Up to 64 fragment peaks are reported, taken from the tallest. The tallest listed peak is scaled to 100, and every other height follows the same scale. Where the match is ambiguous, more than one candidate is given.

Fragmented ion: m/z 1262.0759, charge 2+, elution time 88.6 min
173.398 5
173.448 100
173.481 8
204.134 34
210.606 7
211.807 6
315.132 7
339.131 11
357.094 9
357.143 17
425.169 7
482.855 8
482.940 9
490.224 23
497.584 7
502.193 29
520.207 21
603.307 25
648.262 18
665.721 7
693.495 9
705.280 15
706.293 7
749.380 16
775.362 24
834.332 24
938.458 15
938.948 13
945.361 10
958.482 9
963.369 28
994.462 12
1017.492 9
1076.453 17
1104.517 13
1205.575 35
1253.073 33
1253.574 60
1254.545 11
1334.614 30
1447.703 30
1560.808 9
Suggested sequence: (-17.03)-QSGTYQGEEILETSNKGDINGDGK
Posterior probability: 0.99
Modifications: cyclisation to pyroglutamate on the N-terminus | Formula: C104H163N29O44 | Calculated monoisotopic mass: 2522.1409 Da | Precursor error: -1.4 ppm | Bonds covered: 15 of 23 | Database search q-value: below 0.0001 | From protein: D-galactose/methyl-galactoside binding periplasmic protein MglB (ABID13_000051, A0A3E2VFC3) | Position in protein: 188-211 | Observed mass: 2522.137 Da | Residues whose order the peaks leave open: Q1-T4, N15-K16, G17-D18, N20-D22, G23-K24
Explained peaks: 204.134 y(2) | 315.132 int(QGE) | 339.131 b(4)-H2O | 357.143 b(4) | 490.224 y(5) | 502.193 b(5)-H2O | 520.207 b(5) | 603.307 y(6) | 648.262 b(6) | 705.280 b(7) | 775.362 y(8) | 834.332 b(8) | 938.458 y(18)++ | 945.361 b(9)-H2O | 963.369 b(9) | 1017.492 y(10) | 1076.453 b(10) | 1104.517 y(11) | 1205.575 y(12) | 1253.073 prec-H2O++ | 1253.574 prec-NH3++ | 1334.614 y(13) | 1447.703 y(14) | 1560.808 y(15)

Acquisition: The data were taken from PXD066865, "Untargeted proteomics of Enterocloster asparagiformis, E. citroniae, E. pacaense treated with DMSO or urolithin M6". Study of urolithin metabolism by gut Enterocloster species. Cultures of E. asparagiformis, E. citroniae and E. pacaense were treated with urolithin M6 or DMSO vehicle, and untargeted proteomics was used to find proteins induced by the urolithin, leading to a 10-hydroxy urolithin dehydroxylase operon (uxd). Protease used: trypsin. Spectrometer: Orbitrap Fusion.